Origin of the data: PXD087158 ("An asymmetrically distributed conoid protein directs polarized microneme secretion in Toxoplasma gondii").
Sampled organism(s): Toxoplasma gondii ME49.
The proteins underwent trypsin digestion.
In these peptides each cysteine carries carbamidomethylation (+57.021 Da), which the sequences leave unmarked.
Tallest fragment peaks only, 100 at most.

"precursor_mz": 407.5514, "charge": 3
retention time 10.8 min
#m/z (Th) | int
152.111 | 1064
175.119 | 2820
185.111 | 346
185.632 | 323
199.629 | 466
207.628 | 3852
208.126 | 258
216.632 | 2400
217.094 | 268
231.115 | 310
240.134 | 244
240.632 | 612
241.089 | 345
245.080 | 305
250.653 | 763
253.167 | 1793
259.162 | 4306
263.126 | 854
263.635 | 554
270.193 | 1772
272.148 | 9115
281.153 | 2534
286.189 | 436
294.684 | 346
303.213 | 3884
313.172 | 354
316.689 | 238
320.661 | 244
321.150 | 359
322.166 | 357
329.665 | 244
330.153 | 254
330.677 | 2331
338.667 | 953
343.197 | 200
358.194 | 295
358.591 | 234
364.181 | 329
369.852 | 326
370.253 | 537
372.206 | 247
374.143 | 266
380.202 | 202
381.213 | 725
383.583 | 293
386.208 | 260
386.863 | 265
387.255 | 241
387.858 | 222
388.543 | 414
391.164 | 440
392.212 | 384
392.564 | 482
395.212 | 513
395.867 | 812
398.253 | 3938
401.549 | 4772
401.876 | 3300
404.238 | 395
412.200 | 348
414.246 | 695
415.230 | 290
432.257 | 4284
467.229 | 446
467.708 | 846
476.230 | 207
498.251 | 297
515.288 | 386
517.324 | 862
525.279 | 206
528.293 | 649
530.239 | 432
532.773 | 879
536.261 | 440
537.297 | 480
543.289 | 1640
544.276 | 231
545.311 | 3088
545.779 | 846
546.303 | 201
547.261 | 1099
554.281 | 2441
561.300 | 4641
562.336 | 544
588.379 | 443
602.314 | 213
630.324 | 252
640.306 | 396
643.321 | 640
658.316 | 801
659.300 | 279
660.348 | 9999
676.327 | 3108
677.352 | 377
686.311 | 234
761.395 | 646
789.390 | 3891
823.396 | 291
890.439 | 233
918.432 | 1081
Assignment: LRQFDEEKR, firm
Calculated monoisotopic mass: 1219.6309 Da; Error: +1.2 ppm; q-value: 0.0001; From protein: Acetyl-CoA carboxylase ACC1 (ACC1, S8FE00); Organism: Toxoplasma gondii; Precursor neutral mass: 1219.632 Da; Stretches of unproven order: none
Annotated peaks:
175.119  y1
303.213  y2
152.111  y2^2
432.257  y3
216.632  y3^2
561.300  y4
281.153  y4^2
676.327  y5
338.667  y5^2
823.396  y6
412.200  y6^2
476.230  y7^2
554.281  y8^2
270.193  b2
398.253  b3
199.629  b3^2
660.348  b5
330.677  b5^2
789.390  b6
918.432  b7
286.189  y2-NH3
414.246  y3-H2O
415.230  y3-NH3
207.628  y3-H2O^2
543.289  y4-H2O
544.276  y4-NH3
272.148  y4-H2O^2
658.316  y5-H2O
659.300  y5-NH3
329.665  y5-H2O^2
330.153  y5-NH3^2
467.229  y7-H2O^2
253.167  b2-NH3
528.293  b4-NH3
643.321  b5-NH3
322.166  b5-NH3^2
370.253  a3
761.395  a6
890.439  a7
401.549  precursor-H2O^3
401.876  precursor-NH3^3
391.164  QFD internal
547.261  RQFD internal